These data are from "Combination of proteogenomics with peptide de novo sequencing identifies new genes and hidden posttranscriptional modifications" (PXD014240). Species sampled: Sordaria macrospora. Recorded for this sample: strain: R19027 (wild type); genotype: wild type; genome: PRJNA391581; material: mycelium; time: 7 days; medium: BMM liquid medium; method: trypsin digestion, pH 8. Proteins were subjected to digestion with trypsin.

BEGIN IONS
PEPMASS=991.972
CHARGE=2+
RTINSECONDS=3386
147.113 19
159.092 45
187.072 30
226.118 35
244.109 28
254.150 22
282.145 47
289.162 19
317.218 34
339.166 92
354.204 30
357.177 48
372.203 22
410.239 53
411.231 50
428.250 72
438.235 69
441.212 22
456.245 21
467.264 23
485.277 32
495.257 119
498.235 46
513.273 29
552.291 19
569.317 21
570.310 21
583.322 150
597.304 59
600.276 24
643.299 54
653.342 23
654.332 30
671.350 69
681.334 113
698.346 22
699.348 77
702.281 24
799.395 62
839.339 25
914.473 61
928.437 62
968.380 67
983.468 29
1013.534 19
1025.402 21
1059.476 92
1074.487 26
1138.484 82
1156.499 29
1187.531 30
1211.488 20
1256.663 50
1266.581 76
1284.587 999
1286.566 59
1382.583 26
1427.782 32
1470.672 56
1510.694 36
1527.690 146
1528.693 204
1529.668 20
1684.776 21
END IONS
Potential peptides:
1. EGLGVGWPQMETDHEGLK [0.99]
Matched intensity: 71%
Taxon: Sordaria macrospora
Measured neutral mass: 1981.929 Da
Stretches of unproven order: E1-G2, L3-G4, H14-E15, G16-L17
Marked peaks: 147.113 (y1), 159.092 (immonium W), 187.072 (b2), 226.118 (internal PQ), 244.109 (internal GW), 282.145 (b3-18), 317.218 (y3), 339.166 (b4-18), 357.177 (b4), 428.250 (y4-18), 438.235 (b5-18), 456.245 (b5), 495.257 (b6-18), 513.273 (b6), 583.322 (y5), 671.350 (a7), 681.334 (b7-18), 698.346 (y6), 699.348 (b7), 702.281 (internal PQMETD), 799.395 (y7), 928.437 (y8), 1059.476 (y9), 1187.531 (y10), 1266.581 (y11-18), 1284.587 (y11), 1470.672 (y12), 1527.690 (y13), 1528.693 (y13+i)